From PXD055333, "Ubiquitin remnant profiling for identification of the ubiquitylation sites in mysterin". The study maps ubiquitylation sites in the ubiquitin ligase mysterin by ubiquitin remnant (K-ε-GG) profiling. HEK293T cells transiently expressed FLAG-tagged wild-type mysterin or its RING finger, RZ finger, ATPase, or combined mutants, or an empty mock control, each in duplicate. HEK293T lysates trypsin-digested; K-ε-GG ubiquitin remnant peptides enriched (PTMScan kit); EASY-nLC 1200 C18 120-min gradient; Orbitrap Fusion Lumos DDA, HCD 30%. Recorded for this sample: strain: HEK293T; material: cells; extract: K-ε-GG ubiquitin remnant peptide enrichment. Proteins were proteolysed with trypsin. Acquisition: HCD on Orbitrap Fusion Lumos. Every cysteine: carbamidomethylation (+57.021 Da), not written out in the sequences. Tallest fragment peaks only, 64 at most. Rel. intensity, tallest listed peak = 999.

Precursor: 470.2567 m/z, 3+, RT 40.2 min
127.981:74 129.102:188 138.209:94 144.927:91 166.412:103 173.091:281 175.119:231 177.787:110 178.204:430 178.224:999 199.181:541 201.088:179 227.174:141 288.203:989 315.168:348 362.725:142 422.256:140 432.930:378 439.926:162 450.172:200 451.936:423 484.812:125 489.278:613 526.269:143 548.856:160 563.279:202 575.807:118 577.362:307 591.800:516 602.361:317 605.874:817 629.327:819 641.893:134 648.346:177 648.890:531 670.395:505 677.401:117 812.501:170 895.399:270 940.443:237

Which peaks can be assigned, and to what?
288.203 [y2]; 629.327 [y5]; 199.181 [a2]; 591.800 [y9++]; 315.168 [y5++]; 940.443 [y8]; 175.119 [y1]; 648.346 [y10++]; 227.174 [b2]

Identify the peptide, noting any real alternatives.
LLK[GG]SSHPEDLR
Confidence in the match: 0.99
Not ruled out: none

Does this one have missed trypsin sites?
No missed cleavages.

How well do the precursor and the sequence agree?
Calc. m/z 470.2563, error +0.9 ppm.

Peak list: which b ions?
b2.

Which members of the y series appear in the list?
y1, y2, y5, y8, y9 and y10.